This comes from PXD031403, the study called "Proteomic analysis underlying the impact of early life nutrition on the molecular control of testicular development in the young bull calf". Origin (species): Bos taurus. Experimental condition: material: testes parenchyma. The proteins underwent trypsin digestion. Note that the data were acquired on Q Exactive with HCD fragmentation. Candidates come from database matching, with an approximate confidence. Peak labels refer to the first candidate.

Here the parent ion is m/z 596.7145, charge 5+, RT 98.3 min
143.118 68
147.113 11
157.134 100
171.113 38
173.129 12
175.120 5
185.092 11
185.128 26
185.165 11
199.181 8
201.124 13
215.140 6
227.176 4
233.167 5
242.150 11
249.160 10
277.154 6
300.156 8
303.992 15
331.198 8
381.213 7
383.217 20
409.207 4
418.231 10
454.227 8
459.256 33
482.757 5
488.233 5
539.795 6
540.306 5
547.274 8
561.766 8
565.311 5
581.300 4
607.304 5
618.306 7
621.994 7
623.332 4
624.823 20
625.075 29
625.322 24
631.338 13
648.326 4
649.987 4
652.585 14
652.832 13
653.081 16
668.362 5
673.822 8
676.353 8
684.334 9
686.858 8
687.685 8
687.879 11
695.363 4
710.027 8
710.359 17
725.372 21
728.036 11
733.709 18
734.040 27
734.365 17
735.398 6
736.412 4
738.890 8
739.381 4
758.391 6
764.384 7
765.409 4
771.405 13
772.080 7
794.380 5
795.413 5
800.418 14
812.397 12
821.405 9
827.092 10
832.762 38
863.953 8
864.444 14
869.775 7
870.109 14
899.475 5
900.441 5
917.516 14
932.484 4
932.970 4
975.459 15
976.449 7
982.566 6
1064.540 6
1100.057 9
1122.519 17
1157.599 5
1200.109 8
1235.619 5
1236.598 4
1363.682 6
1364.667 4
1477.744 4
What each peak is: 157.13 a2 | 832.76 y21^3 | 734.04 y18^3 iso1 | 185.13 b2 | 733.71 y18^3 | 1122.52 y9 | 710.36 y17^3 iso1 | 975.46 y8 | 800.42 y20^3 | 771.41 y19^3 | 812.40 y7 | 242.15 b3 | 147.11 y1 | 418.23 y4 | 684.33 y6 | 1100.06 y18^2 | 686.86 b13-H2O^2 | 676.35 y16^3 | 710.03 y17^3 | 331.20 y3 | 738.89 y12^2 | 863.95 y14^2 | 300.16 internal-GIE | 547.27 y5 | 673.82 y11-NH3^2 | 561.77 y9^2 | 1200.11 y20^2 | 618.31 y10^2 | 621.99 y15^3 | 1363.68 y11 | 1064.54 y17^2 | 794.38 y7-H2O | 1235.62 y10 | 488.23 y8^2 | 795.41 y13^2 | 668.36 b7 | 932.48 y15^2
Sequence: AIGIEPSLATYHHIIQLFYQHESPSK, 99%
Mods: none
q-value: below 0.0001
Protein: Small ribosomal subunit protein mS39 (PTCD3, Q2KI62)
Residues: 365-390
Organism: Bos taurus
Residues whose order the peaks leave open: A1-I2, I4-E5, P24-S25